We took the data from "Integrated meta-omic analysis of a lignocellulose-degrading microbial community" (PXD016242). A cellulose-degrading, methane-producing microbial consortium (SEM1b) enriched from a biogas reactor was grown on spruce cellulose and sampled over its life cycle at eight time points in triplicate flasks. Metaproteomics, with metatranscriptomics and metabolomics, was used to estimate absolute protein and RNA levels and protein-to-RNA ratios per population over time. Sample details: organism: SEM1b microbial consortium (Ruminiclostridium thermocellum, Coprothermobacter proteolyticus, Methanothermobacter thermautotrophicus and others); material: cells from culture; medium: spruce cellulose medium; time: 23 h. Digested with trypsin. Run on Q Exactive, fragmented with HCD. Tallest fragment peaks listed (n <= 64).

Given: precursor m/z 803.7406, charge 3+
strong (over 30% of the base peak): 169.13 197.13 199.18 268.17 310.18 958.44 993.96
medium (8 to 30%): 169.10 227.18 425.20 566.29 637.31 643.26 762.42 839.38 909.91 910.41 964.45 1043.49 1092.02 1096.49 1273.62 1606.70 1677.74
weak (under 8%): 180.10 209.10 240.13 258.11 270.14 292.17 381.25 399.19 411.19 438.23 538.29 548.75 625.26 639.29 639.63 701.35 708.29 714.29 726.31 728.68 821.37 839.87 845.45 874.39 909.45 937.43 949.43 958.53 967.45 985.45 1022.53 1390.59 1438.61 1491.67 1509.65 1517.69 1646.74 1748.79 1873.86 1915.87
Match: IIPVAPATEEDWRTEYLDYK [0.99]
Modified residues: none
Theoretical neutral mass: 2408.1900 Da
Error: +4.1 ppm
Cleavages seen: 13 of 19
Taxon: Acetivibrio thermocellus
Observed mass: 2408.200 Da
Residues the ladder does not order: E10-D11, W12-E15, Y19-K20
Fragment matches: [(169.10, "internal-AP"), (169.13, "internal-PV-CO"), (197.13, "internal-PV"), (199.18, "a2"), (227.18, "b2"), (240.13, "internal-APA"), (268.17, "internal-PVA"), (270.14, "internal-PAT"), (292.17, "y2-H2O"), (310.18, "y2"), (381.25, "internal-IPVA"), (399.19, "internal-PATE"), (425.20, "y3"), (538.29, "y4"), (637.31, "y9++"), (643.26, "internal-PATEED"), (701.35, "y5"), (874.39, "y13++"), (909.91, "y14++"), (910.41, "y14++ isotope"), (949.43, "y15-H2O++"), (958.44, "y15++"), (985.45, "y16-NH3++"), (993.96, "y16++"), (1043.49, "y17++"), (1092.02, "y18++"), (1273.62, "y9"), (1517.69, "y11"), (1646.74, "y12"), (1915.87, "y15")]